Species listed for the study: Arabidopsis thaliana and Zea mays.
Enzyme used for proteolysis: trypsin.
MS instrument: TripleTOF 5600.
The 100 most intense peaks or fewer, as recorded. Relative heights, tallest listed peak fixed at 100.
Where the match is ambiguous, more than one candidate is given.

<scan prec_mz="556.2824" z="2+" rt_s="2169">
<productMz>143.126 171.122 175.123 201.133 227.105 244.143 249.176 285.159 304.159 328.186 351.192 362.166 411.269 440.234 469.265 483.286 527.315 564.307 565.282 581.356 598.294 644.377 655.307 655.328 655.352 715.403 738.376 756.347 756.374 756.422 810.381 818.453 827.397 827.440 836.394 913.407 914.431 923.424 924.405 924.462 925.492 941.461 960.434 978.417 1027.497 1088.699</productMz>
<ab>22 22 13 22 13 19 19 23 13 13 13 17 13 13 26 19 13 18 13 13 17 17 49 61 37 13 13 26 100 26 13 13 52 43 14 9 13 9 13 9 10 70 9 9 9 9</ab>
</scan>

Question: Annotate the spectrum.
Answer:
175.123 → y1
469.265 → y3
598.294 → y4
655.328 → y5
756.374 → y6
827.397 → y7
941.461 → y8
285.159 → b3
738.376 → y6-H2O
810.381 → y7-NH3
923.424 → y8-H2O
924.405 → y8-NH3
440.234 → b5-NH3

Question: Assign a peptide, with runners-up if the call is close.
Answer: GLNATGEFFR (confident, 99%)

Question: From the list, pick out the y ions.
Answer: y1, y3, y4, y5, y6, y7 and y8.

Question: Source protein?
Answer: NADH dehydrogenase [ubiquinone] 1 beta subcomplex subunit 3-B (At1g14450_2, A0A8J8YPL8, Zea mays), residues 7 to 16; it is shared, with other genes numbering 2.

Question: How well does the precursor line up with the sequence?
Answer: m/z (calc) = 556.2802; error = +4.0 ppm.